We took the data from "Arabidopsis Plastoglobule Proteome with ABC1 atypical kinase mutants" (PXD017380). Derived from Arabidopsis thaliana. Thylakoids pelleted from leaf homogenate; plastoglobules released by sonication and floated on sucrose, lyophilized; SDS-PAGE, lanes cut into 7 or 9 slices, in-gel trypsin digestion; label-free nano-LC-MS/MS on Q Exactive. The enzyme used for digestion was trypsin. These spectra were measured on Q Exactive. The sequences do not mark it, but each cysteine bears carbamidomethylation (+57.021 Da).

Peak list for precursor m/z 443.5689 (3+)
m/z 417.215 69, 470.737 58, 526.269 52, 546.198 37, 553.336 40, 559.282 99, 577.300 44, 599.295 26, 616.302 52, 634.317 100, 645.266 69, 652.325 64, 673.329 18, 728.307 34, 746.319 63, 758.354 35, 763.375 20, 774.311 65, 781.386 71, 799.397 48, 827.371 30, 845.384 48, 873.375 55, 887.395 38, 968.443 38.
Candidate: IVM(+15.99)GLFGEVVPK, carrying an aluminium ion in place of three protons (+23.958 Da) at an undetermined site (confidence 0.40)
Neutral mass: 1327.685 Da
Ion assignments:
m/z 417.215 69 b4, 470.737 58 ?, 526.269 52 ?, 546.198 37 ?, 553.336 40 ?, 559.282 99 ?, 577.300 44 y5-H2O, 599.295 26 y11-H2O 2+, 616.302 52 ?, 634.317 100 y6-H2O, 645.266 69 ?, 652.325 64 y6, 673.329 18 ?, 728.307 34 ?, 746.319 63 ?, 758.354 35 ?, 763.375 20 ?, 774.311 65 ?, 781.386 71 y7-H2O, 799.397 48 y7, 827.371 30 ?, 845.384 48 ?, 873.375 55 ?, 887.395 38 b8, 968.443 38 b9-H2O.